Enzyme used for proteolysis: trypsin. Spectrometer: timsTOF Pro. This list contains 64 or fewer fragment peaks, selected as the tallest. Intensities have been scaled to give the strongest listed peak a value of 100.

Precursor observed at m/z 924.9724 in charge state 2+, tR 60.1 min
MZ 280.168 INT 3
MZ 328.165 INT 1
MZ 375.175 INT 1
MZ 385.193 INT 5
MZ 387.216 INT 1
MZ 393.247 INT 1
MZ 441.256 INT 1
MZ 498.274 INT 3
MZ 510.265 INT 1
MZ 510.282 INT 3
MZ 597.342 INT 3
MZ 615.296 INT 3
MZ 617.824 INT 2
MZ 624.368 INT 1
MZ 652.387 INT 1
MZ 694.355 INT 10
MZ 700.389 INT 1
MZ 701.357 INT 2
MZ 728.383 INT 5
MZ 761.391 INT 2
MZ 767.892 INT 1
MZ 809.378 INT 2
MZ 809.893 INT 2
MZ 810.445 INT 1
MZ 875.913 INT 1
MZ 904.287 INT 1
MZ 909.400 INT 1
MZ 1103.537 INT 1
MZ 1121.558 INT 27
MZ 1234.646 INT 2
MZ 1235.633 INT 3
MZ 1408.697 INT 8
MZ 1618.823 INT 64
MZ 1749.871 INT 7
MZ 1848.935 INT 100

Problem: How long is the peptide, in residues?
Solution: Residue count: 16.

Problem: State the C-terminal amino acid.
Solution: R, arginine.

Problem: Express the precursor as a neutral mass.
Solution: Using (m/z − 1.00728) × 2, the mass is 1847.930 Da.

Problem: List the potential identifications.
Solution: VMPIC[Propionamide]LPSKDYAEVGR 0.99

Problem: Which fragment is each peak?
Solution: 328.165 b3+, 385.193 PIC[Propionamide] internal, 441.256 b4+, 498.274 PIC[Propionamide]L internal, 615.296 b5+, 617.824 y11++, 694.355 y6+, 700.389 a6+, 728.383 b6+, 761.391 y13++, 809.378 y7+, 1103.537 y10-H2O+, 1121.558 y10+, 1234.646 y11+, 1408.697 y12+, 1618.823 y14+, 1749.871 y15+, 1848.935 precursor+

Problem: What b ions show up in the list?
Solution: b3, b4, b5 and b6.